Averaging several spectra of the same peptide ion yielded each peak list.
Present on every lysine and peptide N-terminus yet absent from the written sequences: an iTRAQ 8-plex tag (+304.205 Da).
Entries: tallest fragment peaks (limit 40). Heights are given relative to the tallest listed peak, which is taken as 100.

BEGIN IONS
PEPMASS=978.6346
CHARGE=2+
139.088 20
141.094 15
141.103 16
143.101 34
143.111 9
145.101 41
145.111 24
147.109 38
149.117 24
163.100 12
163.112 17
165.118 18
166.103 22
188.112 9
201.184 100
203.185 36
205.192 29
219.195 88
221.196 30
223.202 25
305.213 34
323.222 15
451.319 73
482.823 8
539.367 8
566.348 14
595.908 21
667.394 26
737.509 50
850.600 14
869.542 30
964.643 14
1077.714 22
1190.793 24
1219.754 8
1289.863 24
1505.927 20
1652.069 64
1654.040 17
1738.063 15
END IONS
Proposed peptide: KLNLLVTDK (prob. 99%)
Intensity explained: 32%; Backbone bonds with an ion: 8 of 8; Species: Escherichia coli; Residues whose order the peaks leave open: none
Annotated peaks: tag ion = 305.213; y1+ = 451.319; b4++ = 539.367; y2+ = 566.348; b5++ = 595.908; y3+ = 667.394; b1+ = 737.509; b2+ = 850.600; b3+ = 964.643; b4+ = 1077.714; b5+ = 1190.793; y8+ = 1219.754; b6+ = 1289.863; b8+ = 1505.927

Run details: The sample comes from Escherichia coli. Fragmentation used: HCD.